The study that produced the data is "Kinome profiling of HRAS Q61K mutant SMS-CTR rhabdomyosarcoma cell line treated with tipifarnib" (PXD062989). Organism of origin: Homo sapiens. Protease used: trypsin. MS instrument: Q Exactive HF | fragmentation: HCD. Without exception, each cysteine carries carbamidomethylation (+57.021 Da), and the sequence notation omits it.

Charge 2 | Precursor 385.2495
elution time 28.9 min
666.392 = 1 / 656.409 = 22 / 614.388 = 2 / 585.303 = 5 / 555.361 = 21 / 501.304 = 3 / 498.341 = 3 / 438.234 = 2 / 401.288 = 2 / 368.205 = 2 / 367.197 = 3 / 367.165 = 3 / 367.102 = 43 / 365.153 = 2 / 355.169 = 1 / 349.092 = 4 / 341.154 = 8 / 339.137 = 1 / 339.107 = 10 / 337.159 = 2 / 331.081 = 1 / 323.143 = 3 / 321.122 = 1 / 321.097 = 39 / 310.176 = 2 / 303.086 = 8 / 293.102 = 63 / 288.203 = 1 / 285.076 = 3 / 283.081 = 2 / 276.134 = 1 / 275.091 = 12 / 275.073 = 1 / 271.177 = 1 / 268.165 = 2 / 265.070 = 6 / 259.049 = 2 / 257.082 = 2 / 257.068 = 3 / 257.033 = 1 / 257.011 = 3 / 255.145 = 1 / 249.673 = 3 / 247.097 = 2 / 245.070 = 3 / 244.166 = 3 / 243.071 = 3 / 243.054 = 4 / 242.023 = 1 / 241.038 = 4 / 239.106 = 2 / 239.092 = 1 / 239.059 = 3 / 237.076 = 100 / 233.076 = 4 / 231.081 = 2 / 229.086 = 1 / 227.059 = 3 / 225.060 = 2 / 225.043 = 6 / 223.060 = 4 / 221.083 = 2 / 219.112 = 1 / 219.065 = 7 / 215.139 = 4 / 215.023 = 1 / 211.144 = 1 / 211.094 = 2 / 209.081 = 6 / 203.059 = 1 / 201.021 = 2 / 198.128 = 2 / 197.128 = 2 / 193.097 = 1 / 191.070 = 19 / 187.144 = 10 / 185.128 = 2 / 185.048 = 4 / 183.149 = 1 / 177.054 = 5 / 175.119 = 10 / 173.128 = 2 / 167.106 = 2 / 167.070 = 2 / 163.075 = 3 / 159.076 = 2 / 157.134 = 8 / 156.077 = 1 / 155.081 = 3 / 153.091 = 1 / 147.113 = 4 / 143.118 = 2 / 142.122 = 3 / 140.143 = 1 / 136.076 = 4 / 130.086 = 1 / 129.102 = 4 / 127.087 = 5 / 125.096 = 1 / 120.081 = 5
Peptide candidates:
1. ITGPLIR (prob. 0.90)
Modified residues: none; Mass error: -1.7 ppm; Share of listed intensity explained: 14%; Bonds covered: 6 of 6; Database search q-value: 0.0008; Protein match: Stalled ribosome sensor GCN1 (GCN1, Q92616)
Fragment ions: 175.119 (y1), 288.203 (y2), 401.288 (y3), 498.341 (y4), 249.673 (y4^2), 555.361 (y5), 656.409 (y6), 215.139 (b2), 271.177 (y2-NH3), 197.128 (b2-H2O), 187.144 (a2), 244.166 (a3)